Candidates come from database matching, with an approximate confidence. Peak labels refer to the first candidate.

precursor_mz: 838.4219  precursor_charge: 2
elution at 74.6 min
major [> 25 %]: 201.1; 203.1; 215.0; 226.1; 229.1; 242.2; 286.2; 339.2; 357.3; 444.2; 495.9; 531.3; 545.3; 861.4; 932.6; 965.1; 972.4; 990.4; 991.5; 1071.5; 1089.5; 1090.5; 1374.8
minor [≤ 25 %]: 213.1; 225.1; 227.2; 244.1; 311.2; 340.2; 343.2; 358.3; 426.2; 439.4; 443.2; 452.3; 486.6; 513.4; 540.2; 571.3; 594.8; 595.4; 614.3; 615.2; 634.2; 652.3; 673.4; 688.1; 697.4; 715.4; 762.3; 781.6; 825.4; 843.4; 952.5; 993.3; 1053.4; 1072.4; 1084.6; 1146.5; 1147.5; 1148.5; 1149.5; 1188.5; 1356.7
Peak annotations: 203.1 is y2, 229.1 is b2, 286.2 is b3, 343.2 is b4, 444.2 is b5, 531.3 is b6, 861.4 is b9, 990.4 is b10, 1089.5 is b11, 1188.5 is b12, 1374.8 is b14, 426.2 is b5-H2O, 614.3 is b7-H2O, 715.4 is b8-H2O, 843.4 is b9-H2O, 972.4 is b10-H2O, 1071.5 is b11-H2O, 1356.7 is b14-H2O, 201.1 is a2, 991.5 is b10 13C, 1072.4 is b11-H2O 13C, 1090.5 is b11 13C
Best hit: DLGGTSTTQEVVDAVIA
Certainty: 99%
Close rivals: none close
Chemical formula: C70H118N18O29
Monoisotopic mass: 1674.8312 Da
Precursor error: -1.2 ppm
Explained intensity: 46%
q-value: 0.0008
Source protein: Isocitrate dehydrogenase [NAD] regulatory subunit 1, mitochondrial (IDH1, Q8LFC0)
Location: 348-364
Measured neutral mass: 1674.829 Da

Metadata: Organism(s): Arabidopsis thaliana. Immunoprecipitation of tagged DCS proteins, on-bead Lys-C/trypsin digestion, StageTip cleanup; Easy-nLC 1200 with a 35 cm C18 column, 75 min gradient; Orbitrap Eclipse DDA with HCD fragmentation and ion-trap MS2. Sample details: genotype: DCS6 overexpression (YFP tag); treatment: immunoprecipitation bait DCS6 (YFP tag). The proteins were cleaved with trypsin. Fragmentation technique: HCD. Fragments were measured at unit resolution, so match them within 0.5 m/z.